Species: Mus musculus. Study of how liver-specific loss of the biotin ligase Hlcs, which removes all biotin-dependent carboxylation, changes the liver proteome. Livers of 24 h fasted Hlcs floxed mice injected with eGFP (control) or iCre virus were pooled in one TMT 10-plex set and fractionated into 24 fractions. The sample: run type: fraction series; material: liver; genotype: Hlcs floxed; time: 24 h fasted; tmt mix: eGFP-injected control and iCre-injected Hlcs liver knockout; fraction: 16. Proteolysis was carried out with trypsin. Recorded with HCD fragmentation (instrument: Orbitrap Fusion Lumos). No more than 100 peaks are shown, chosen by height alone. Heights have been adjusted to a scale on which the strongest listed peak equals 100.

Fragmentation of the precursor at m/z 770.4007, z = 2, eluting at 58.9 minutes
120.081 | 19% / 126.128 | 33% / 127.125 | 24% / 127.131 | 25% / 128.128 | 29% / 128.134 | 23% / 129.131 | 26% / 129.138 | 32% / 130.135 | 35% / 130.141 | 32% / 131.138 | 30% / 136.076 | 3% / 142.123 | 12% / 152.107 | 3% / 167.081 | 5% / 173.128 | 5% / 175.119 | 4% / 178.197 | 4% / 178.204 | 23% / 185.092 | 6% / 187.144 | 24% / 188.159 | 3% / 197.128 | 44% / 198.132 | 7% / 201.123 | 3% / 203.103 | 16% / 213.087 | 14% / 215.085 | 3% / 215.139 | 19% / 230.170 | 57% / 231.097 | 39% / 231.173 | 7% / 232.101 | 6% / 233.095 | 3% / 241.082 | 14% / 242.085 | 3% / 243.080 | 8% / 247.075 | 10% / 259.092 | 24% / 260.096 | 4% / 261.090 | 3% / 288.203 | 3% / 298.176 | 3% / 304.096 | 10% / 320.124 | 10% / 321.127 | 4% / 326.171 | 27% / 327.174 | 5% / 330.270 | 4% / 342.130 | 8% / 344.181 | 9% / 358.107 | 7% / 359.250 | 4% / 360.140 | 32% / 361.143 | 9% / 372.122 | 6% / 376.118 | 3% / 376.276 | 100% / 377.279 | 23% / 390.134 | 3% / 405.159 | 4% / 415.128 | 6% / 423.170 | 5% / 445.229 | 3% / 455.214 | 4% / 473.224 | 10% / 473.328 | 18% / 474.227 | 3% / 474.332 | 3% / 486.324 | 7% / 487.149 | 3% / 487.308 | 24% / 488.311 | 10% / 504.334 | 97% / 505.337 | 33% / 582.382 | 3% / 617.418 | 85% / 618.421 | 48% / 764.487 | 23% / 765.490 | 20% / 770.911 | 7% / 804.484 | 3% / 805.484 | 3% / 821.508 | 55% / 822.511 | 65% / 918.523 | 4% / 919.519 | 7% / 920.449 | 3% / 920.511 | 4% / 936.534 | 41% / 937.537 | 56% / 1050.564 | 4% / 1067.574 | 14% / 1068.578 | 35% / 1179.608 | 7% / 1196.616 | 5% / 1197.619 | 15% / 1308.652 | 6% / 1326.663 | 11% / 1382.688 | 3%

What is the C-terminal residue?
Lysine, written K.

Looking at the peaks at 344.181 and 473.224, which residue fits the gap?
Observed difference: 129.043. Matching residue: glutamate (E). Residue mass: 129.043.

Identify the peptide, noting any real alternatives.
ITEEMDGFLQK[+229.1629] (99%)

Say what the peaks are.
120.081 [F immonium], 126.128 [reporter ion], 127.125 [reporter ion], 127.131 [reporter ion], 128.128 [reporter ion], 128.134 [reporter ion], 129.131 [reporter ion], 129.138 [reporter ion], 130.135 [reporter ion], 130.141 [reporter ion], 131.138 [reporter ion], 187.144 [a2], 197.128 [b2-H2O], 198.132 [b2-H2O isotope], 203.103 [int(TE-CO)], 213.087 [int(TE-H2O)], 215.139 [b2], 230.170 [intact tag], 231.097 [int(TE)], 231.173 [intact tag isotope], 232.101 [int(TE) isotope], 233.095 [int(EM-CO)], 241.082 [int(EE-H2O)], 242.085 [int(EE-H2O) isotope], 243.080 [int(EM-H2O)], 247.075 [int(MD)], 259.092 [int(EE)], 260.096 [int(EE) isotope], 261.090 [int(EM)], 304.096 [int(MDG)], 320.124 [int(DGF)], 321.127 [int(DGF) isotope], 326.171 [b3-H2O], 327.174 [b3-H2O isotope], 342.130 [int(TEE-H2O)], 344.181 [b3], 358.107 [int(EMD-H2O)], 359.250 [y1-NH3], 360.140 [int(TEE)], 361.143 [int(TEE) isotope], 372.122 [int(EEM-H2O)], 376.118 [int(EMD)], 376.276 [y1], 377.279 [y1 isotope], 390.134 [int(EEM)], 445.229 [a4], 455.214 [b4-H2O], 473.224 [b4], 474.227 [b4 isotope], 486.324 [y2-H2O], 487.308 [y2-NH3], 488.311 [y2-NH3 isotope], 504.334 [y2], 505.337 [y2 isotope], 617.418 [y3], 618.421 [y3 isotope], 764.487 [y4], 765.490 [y4 isotope], 804.484 [y5-NH3], 805.484 [y5-NH3 isotope], 821.508 [y5], 918.523 [y6-H2O], 936.534 [y6], 1067.574 [y7], 1196.616 [y8]

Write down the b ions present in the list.
b2, b3 and b4.

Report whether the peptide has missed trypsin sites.
It has none.

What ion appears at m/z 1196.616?
m/z 1196.616 = y8; the last 8 residues (EMDGFLQK), charge 1+.